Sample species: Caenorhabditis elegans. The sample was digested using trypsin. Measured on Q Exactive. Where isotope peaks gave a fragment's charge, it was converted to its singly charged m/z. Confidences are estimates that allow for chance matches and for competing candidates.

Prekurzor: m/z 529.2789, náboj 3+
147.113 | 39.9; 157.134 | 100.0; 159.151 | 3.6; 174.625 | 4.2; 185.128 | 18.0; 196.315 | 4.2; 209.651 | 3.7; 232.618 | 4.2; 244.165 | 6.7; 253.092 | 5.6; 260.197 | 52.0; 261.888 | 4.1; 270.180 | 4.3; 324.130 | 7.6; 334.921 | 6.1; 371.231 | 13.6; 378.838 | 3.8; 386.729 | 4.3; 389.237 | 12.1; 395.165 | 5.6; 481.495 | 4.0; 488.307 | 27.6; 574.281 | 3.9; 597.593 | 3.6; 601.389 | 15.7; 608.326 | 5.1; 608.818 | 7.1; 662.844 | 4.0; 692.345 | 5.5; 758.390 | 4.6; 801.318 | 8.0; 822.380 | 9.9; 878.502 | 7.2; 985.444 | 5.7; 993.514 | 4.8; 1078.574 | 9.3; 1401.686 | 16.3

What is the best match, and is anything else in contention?
ALADHAENYLVELK
Conf.: 0.99

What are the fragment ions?
147.113 -> y1, 157.134 -> a2, 185.128 -> b2, 253.092 -> internal DH, 260.197 -> y2, 324.130 -> internal ADH, 371.231 -> y3-H2O, 389.237 -> y3, 395.165 -> internal ADHA, 488.307 -> y4, 601.389 -> y5, 608.326 -> y10++, 692.345 -> y12-H2O++, 822.380 -> b8, 878.502 -> y7, 985.444 -> b9, 1078.574 -> y9, 1401.686 -> y12